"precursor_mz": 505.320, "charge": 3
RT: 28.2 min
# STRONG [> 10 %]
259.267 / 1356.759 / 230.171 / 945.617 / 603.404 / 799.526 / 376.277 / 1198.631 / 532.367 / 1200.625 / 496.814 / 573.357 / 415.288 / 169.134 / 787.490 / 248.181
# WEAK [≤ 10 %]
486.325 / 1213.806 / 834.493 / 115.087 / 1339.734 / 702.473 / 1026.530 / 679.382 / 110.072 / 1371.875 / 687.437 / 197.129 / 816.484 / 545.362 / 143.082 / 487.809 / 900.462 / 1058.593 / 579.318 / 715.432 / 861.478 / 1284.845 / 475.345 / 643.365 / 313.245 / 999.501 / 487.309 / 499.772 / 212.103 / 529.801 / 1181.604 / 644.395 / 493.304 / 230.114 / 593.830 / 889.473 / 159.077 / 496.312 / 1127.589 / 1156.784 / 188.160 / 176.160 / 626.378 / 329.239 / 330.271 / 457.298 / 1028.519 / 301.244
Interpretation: AASAGK(+229.16)PVAGVK(+229.16), probability 0.99
Modifications: a TMT 6/10/11-plex tag on K6 and a TMT 6/10/11-plex tag on K12; Chemical formula: C62[13C]8H122N16[15N]2O18; Calculated monoisotopic mass: 1512.9394 Da; Intensity explained: 35%; Bonds covered: 10 of 11; Protein: Putative acyl--CoA ligase YdaB (ydaB, P96575); Measured neutral mass: 1512.938 Da; Stretches of unproven order: none
Peak annotations: a(2) = 115.087; b(2) = 143.082; b(3)-H2O = 212.103; b(3) = 230.114; intact tag = 230.171; y(1) = 376.277; y(2) = 475.345; internal AGK(+229.16) = 486.325; y(3) = 532.367; internal SAGK(+229.16) = 573.357; y(4) = 603.404; a(6) = 687.437; y(5) = 702.473; b(6) = 715.432; y(6) = 799.526; y(7) = 1156.784; y(8) = 1213.806; y(9) = 1284.845; y(10) = 1371.875

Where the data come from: Sample species: Bacillus subtilis PY79. Sample conditions: strain: PY79; material: mature spores; extract: high pH reversed-phase peptide fraction; fraction: 5. The protein sample was treated with trypsin for digestion. What were the spectra measured on? Orbitrap Fusion.